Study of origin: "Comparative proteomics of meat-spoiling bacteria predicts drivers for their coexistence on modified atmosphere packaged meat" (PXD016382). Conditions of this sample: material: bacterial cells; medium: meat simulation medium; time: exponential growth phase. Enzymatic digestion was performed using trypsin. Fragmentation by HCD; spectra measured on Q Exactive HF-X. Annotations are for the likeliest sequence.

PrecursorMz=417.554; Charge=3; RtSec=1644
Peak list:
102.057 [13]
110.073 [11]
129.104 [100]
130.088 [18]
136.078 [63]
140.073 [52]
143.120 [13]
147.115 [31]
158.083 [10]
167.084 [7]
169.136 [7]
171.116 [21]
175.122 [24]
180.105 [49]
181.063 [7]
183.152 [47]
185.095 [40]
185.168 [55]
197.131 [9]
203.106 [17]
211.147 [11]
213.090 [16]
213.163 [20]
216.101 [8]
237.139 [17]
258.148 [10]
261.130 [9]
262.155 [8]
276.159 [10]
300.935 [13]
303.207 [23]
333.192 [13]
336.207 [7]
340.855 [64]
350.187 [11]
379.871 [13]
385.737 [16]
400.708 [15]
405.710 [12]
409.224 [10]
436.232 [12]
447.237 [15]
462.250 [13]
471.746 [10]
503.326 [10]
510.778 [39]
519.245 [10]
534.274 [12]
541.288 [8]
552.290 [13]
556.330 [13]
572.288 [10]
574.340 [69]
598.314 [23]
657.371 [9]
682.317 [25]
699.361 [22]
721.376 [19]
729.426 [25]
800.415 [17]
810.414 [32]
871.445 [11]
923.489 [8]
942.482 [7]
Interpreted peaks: 147.115 (y1), 276.159 (y2), 203.106 (y3^2), 519.245 (y4), 682.317 (y5), 810.414 (y6), 405.710 (y6^2), 923.489 (y7), 462.250 (y7^2), 510.778 (y8^2), 340.855 (y8^3), 129.104 (y1-H2O), 130.088 (y1-NH3), 258.148 (y2-H2O), 552.290 (y9-H2O^2), 213.090 (b2-H2O), 102.057 (a1), 136.078 (Y immonium)
Proposed peptide: ETPIKYNEEK 0.99
Elemental formula: C55H87N13O20
Share of listed intensity explained: 37%
Bonds covered: 8 of 9